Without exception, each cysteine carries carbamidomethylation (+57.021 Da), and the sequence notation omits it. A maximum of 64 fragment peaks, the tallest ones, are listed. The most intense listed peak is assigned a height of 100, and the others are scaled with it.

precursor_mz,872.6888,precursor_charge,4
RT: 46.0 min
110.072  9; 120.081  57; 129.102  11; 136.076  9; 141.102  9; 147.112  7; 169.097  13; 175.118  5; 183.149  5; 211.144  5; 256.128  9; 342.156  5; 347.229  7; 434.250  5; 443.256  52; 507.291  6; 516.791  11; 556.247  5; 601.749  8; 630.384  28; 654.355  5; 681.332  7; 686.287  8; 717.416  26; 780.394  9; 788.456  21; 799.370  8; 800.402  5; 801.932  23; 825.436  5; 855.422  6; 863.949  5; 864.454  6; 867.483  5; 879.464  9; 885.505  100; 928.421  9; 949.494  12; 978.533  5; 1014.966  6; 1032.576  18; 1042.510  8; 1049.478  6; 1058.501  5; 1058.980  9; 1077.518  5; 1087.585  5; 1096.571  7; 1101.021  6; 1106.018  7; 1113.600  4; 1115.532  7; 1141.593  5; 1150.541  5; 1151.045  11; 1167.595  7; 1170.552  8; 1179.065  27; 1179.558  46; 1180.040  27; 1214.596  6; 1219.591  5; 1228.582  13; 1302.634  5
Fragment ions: 147.112 y(1), 347.229 y(3), 630.384 y(6), 717.416 y(7), 788.456 y(8), 885.505 y(9), 443.256 y(9)²⁺, 1032.576 y(10), 516.791 y(10)²⁺, 342.156 b(3), 686.287 b(7), 799.370 b(8), 928.421 b(9), 601.749 b(11)²⁺, 1014.966 b(19)²⁺, 1150.541 b(22)²⁺, 1179.065 b(23)²⁺, 1228.582 b(24)²⁺, 129.102 y(1)-H2O, 867.483 y(9)-H2O, 434.250 y(9)-H2O²⁺, 1049.478 b(20)-H2O²⁺, 1106.018 b(21)-H2O²⁺, 1170.552 b(23)-NH3²⁺, 1219.591 b(24)-H2O²⁺, 141.102 internal PA-CO, 169.097 internal PA, 256.128 internal PAS, 110.072 imm(H), 120.081 imm(F), 136.076 imm(Y), 1151.045 b(22)²⁺ 13C, 1179.558 b(23)²⁺ 13C
Sequence: FGHGSAELENCLYVVGGHTSLAGVFPASPSVSLK
ID confidence: 90%
PTMs: only the fixed ones
Formula: C156H239N41O48S
Monoisotopic mass: 3486.7242 Da
Precursor error: +0.5 ppm
Measured neutral mass: 3486.726 Da

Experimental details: Sample conditions: run type: standard. Method used for fragmentation: HCD. The sample consists of synthetic peptides.